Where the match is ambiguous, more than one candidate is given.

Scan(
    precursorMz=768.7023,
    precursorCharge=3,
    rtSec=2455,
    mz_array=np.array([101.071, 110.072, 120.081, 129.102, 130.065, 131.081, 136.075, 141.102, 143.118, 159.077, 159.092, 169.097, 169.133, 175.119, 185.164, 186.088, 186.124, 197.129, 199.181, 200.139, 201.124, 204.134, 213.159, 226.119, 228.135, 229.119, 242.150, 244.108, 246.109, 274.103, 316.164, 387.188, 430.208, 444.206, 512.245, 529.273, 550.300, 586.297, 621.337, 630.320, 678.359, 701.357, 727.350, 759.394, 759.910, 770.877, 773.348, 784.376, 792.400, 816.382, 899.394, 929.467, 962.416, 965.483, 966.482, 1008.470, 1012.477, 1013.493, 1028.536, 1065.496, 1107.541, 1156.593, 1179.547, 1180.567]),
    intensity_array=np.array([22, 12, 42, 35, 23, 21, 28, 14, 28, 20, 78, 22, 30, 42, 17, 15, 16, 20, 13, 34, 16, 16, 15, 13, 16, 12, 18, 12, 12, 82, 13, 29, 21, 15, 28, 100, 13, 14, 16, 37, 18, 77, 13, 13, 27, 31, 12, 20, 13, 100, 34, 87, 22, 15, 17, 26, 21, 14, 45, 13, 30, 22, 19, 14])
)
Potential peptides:
- (+57.02)-TDLGPSYNGWQVLDATPQER (favoured, 80%)
- TD(+57.02)LGPSYNGWQVLDATPQER (outside chance, 10%)
Source protein: protein-glutamine gamma-glutamyltransferase (TGM3, F6YMM5)
Protein positions: 342-361
Peak assignments under the best match:
101.07	Q immonium
131.08	a(1)
136.08	Y immonium
159.08	b(1)
159.09	W immonium
175.12	y(1)
185.16	int. VL-CO
200.14	int. QV-CO
201.12	int. DL-CO
213.16	int. VL
226.12	int. PQ
228.14	int. QV
229.12	int. DL
244.11	int. GW
246.11	a(2)
274.10	b(2)
387.19	b(3)
444.21	b(4)
512.25	y(4)-NH3
529.27	y(4)
630.32	y(5)
701.36	y(6)
773.35	b(7)-H2O
816.38	y(7)
929.47	y(8)
962.42	b(9)
1028.54	y(9)
1156.59	y(10)

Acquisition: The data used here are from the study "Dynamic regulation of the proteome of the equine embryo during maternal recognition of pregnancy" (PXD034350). Organism of origin: Equus caballus. Experimental condition: material: embryo (conceptus). Protease used: trypsin. Fragment spectra were generated by HCD and measured on Q Exactive HF.